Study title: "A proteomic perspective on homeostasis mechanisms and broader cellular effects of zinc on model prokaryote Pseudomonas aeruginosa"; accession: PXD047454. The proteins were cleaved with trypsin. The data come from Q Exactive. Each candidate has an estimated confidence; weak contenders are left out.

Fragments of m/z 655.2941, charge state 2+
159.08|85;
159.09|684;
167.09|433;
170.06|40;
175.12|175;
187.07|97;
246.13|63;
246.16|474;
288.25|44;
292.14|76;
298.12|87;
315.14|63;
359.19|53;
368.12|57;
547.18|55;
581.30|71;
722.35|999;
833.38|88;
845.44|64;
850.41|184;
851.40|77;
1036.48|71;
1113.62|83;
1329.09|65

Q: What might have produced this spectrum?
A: DASWQPTYDAR
ID confidence: 0.99

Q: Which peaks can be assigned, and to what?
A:
a2 159.08
imm(W) 159.09
y1 175.12
b2 187.07
y2 246.16
y6 722.35
y7-NH3 833.38
y7 850.41
y8 1036.48

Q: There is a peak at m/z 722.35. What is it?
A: m/z 722.35 is labelled y6, which refers to the last 6 residues (PTYDAR), charge 1+.

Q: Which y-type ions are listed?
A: y1, y2, y6, y7 and y8.

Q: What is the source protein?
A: Mucoidy inhibitor MuiA (PA1494, Q9I3L8), residues 229 to 239.

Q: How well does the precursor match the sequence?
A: A theoretical m/z of 655.2940 puts the error at +0.1 ppm.